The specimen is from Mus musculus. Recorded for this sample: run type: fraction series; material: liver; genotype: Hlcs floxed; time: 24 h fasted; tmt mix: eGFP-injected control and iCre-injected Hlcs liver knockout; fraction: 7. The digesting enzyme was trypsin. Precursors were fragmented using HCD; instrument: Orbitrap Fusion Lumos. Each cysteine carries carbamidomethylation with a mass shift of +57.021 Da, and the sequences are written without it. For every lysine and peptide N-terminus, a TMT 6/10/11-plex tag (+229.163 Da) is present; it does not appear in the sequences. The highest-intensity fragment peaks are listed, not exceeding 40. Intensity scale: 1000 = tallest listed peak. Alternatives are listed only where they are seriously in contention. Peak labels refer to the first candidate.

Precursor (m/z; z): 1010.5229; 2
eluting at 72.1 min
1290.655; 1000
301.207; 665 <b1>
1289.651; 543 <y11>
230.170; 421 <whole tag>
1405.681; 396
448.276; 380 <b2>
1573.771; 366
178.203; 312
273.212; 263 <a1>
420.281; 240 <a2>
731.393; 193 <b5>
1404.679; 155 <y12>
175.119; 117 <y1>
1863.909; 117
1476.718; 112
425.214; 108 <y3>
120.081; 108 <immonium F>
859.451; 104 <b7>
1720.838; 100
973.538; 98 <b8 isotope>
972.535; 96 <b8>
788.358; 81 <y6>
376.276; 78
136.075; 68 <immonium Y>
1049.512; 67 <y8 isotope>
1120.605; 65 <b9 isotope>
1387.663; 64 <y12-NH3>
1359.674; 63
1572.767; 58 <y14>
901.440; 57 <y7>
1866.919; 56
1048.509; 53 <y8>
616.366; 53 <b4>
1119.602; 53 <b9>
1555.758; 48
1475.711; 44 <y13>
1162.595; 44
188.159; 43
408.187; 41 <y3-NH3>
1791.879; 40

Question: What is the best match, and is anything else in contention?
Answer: AFPAN(+0.98)GALFLAYEYSR [99%]

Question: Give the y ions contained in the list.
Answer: y1, y3, y6, y7, y8, y11, y12, y13 and y14.

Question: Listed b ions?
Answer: b1, b2, b4, b5, b7, b8 and b9.